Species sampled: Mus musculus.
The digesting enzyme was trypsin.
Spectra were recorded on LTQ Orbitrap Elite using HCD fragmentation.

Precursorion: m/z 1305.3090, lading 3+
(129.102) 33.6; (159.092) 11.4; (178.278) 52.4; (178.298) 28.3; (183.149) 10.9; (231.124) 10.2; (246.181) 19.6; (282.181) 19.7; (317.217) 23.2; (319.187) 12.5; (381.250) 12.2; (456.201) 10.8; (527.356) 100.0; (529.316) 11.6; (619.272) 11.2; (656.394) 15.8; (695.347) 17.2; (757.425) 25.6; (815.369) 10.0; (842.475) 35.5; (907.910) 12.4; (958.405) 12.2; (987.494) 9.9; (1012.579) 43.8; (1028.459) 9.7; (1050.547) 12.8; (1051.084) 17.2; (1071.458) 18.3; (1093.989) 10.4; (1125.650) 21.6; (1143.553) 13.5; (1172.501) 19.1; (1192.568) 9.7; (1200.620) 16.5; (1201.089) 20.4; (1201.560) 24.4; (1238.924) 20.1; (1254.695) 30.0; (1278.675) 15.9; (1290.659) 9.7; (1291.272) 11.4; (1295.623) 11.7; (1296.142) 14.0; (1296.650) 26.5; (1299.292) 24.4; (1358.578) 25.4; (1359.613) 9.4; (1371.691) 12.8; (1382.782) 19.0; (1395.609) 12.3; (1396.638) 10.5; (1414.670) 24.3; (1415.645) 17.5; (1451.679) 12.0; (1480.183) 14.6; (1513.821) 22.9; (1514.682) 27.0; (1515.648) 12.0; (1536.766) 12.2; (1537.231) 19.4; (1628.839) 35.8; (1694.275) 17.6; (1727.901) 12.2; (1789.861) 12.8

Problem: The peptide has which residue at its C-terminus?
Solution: The residue is lysine (K).

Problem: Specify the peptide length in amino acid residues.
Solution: It has 35 residues.

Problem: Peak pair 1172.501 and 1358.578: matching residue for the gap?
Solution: With a residue mass of 186.079, tryptophan (W) matches the gap of 186.077.

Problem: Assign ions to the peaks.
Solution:
129.102	y1-18
159.092	imm. W
246.181	y2
282.181	PLA internal
317.217	y3
319.187	b3-18
381.250	PLAV internal
527.356	y5
656.394	y6
695.347	b6
757.425	y13^2
842.475	y7
907.910	b16^2
958.405	b17^2
1012.579	y9
1028.459	b19-18^2
1071.458	b9
1093.989	b20^2
1125.650	y10
1172.501	b10
1200.620	y22^2
1238.924	y33^3
1254.695	y11
1278.675	y24^2
1299.292	prec-18^3
1358.578	b11
1371.691	y25^2
1382.782	y12
1451.679	b26^2
1480.183	b27^2
1513.821	y13
1514.682	b13
1628.839	y14
1694.275	b30^2

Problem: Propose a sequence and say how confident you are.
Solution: AKHTQESC[Carbamidomethyl]ETWGVNGETGTLVDMKELGIWEPLAVK [0.99]